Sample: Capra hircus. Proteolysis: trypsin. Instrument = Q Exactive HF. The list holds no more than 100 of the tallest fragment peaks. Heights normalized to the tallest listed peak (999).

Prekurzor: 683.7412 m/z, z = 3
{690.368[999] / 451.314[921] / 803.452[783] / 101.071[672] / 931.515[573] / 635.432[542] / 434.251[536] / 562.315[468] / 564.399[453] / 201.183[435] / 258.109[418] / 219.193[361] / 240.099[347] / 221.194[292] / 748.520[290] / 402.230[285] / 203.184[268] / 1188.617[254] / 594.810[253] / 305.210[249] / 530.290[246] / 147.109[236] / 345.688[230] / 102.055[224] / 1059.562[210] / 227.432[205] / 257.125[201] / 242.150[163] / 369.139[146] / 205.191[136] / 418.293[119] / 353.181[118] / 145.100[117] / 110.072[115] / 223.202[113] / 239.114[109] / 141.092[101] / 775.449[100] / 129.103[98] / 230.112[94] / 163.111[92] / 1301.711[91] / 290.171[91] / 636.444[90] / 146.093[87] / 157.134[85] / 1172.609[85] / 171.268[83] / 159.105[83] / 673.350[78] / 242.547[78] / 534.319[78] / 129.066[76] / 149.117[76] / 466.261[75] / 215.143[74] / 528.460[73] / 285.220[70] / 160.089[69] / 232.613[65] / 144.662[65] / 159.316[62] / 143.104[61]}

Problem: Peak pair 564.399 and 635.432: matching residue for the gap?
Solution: Peak-to-peak difference 71.033; matches alanine (A), residue mass 71.037.

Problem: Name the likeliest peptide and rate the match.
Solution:
- (+304.21)-EQQLQQELLALK(+304.21) | confident

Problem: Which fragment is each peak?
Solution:
451.31: y1
564.40: y2
635.43: y3
748.52: y4
434.25: b1
562.32: b2
690.37: b3
803.45: b4
931.52: b5
1059.56: b6
1188.62: b7
1301.71: b8
673.35: b3-NH3
534.32: a2
230.11: QE-CO internal
240.10: QE-H2O internal
242.15: QL internal
258.11: QE internal
101.07: imm(Q)
102.06: imm(E)
305.21: cleaved tag

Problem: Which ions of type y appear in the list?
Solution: y1, y2, y3 and y4.

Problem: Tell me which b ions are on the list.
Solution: b1, b2, b3, b4, b5, b6, b7 and b8.

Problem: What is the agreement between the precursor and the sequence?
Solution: The calculated m/z is 683.7436, so the error is -3.6 ppm.